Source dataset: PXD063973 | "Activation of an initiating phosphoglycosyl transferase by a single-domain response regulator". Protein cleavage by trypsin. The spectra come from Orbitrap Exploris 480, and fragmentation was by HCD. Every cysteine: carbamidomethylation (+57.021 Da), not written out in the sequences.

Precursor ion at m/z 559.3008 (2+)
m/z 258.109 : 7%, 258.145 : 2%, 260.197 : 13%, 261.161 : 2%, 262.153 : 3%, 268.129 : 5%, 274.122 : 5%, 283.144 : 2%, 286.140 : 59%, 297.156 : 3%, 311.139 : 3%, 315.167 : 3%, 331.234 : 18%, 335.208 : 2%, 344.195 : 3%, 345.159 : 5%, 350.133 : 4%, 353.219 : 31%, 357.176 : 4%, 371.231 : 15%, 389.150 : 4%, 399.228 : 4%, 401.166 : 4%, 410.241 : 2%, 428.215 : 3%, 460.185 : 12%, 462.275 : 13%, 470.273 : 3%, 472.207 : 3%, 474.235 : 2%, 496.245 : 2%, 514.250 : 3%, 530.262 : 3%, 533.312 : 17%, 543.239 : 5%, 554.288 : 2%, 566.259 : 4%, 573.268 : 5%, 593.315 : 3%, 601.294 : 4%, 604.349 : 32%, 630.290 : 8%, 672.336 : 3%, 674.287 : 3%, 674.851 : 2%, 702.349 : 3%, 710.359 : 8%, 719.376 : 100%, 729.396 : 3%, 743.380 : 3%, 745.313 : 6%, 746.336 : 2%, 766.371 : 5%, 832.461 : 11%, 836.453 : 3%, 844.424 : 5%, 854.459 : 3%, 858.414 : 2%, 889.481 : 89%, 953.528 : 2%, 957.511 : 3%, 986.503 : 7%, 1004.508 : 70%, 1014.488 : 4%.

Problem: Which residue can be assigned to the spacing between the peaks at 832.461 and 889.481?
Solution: The gap comes to 57.020. The residue that fits is glycine (G), residue mass 57.021.

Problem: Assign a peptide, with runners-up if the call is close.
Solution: LDGLDAAMALK
P(correct): 0.99

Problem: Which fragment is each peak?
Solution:
int. DAA 258.109
a3 258.145
y2 260.197
b3-H2O 268.129
int. AAM 274.122
b3 286.140
y3 331.234
int. AAMA 345.159
int. GLDA 357.176
a4 371.231
int. DAAM 389.150
b4 399.228
int. DGLD 401.166
y4 462.275
b5-H2O 496.245
b5 514.250
y5 533.312
y6 604.349
y7-NH3 702.349
y7 719.376
y8 832.461
y9 889.481
y10-H2O 986.503
y10 1004.508